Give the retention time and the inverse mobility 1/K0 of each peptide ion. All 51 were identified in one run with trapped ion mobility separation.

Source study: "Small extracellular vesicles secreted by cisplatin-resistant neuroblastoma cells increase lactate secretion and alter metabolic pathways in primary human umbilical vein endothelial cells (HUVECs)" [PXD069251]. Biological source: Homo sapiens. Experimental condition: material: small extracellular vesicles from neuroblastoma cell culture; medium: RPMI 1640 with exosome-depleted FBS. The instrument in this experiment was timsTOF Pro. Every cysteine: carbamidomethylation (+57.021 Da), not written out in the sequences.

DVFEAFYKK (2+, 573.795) RT 30.9 min; 1/K0 = 0.898
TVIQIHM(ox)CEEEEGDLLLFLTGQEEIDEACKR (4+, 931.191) RT 50.7 min; 1/K0 = 1.107
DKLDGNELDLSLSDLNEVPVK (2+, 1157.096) RT 45.1 min; 1/K0 = 1.248
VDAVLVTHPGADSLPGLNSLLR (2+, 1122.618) RT 46.4 min; 1/K0 = 1.294
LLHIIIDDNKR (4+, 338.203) RT 21.7 min; 1/K0 = 0.717
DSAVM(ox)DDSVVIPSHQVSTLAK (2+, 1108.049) RT 29.4 min; 1/K0 = 1.229
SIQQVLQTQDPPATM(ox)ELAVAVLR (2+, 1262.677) RT 48.4 min; 1/K0 = 1.298
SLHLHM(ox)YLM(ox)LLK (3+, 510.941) RT 32.8 min; 1/K0 = 0.804
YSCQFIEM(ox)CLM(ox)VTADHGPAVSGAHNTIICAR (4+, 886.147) RT 37.8 min; 1/K0 = 1.077
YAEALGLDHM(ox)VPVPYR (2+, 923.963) RT 32.8 min; 1/K0 = 1.192
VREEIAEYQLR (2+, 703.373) RT 20.7 min; 1/K0 = 0.981
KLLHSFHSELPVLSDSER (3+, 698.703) RT 26.8 min; 1/K0 = 0.866
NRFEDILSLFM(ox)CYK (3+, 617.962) RT 52.7 min; 1/K0 = 0.888
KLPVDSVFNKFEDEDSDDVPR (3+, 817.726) RT 35.9 min; 1/K0 = 1.028
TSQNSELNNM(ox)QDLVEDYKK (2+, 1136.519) RT 21.2 min; 1/K0 = 1.192
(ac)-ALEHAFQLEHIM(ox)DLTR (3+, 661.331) RT 38.1 min; 1/K0 = 0.913
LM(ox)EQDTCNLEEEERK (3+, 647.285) RT 14.5 min; 1/K0 = 0.873
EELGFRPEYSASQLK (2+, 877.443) RT 27.7 min; 1/K0 = 1.091
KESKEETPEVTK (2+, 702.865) RT 8.8 min; 1/K0 = 0.970
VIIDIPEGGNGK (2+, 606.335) RT 32.2 min; 1/K0 = 0.932
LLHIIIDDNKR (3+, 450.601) RT 21.7 min; 1/K0 = 0.769
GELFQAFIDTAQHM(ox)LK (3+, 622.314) RT 46.4 min; 1/K0 = 0.863
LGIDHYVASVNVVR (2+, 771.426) RT 31.7 min; 1/K0 = 1.052
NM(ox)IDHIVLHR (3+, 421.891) RT 16.4 min; 1/K0 = 0.718
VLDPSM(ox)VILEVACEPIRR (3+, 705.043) RT 47.8 min; 1/K0 = 0.954
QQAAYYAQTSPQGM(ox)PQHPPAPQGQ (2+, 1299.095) RT 19.4 min; 1/K0 = 1.255
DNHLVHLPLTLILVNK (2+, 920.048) RT 46.2 min; 1/K0 = 1.174
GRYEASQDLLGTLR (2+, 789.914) RT 28.7 min; 1/K0 = 1.058
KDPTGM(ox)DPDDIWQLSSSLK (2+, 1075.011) RT 39.2 min; 1/K0 = 1.190
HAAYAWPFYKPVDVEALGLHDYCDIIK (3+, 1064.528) RT 48.1 min; 1/K0 = 1.231
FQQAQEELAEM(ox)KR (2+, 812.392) RT 14.0 min; 1/K0 = 1.056
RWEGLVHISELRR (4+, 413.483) RT 24.5 min; 1/K0 = 0.729
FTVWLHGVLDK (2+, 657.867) RT 38.0 min; 1/K0 = 0.973
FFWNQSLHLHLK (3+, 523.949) RT 36.5 min; 1/K0 = 0.801
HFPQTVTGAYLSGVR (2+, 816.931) RT 29.7 min; 1/K0 = 1.082
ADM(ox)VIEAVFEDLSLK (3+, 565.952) RT 56.5 min; 1/K0 = 0.861
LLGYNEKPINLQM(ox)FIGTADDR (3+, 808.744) RT 44.1 min; 1/K0 = 0.935
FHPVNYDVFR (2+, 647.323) RT 28.3 min; 1/K0 = 0.959
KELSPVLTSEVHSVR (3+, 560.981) RT 20.6 min; 1/K0 = 0.893
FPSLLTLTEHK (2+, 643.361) RT 38.0 min; 1/K0 = 0.962
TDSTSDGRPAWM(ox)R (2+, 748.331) RT 11.8 min; 1/K0 = 0.965
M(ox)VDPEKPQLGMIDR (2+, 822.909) RT 24.4 min; 1/K0 = 1.077
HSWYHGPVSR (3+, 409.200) RT 11.3 min; 1/K0 = 0.739
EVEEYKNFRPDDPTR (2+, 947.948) RT 18.0 min; 1/K0 = 1.119
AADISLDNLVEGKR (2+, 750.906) RT 31.4 min; 1/K0 = 1.039
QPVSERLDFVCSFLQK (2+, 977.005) RT 42.4 min; 1/K0 = 1.193
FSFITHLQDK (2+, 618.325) RT 28.6 min; 1/K0 = 0.941
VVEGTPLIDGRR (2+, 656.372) RT 18.4 min; 1/K0 = 0.972
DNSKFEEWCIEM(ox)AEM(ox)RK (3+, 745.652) RT 25.2 min; 1/K0 = 0.951
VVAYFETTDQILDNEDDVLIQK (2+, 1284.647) RT 49.5 min; 1/K0 = 1.333
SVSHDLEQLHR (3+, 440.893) RT 13.6 min; 1/K0 = 0.723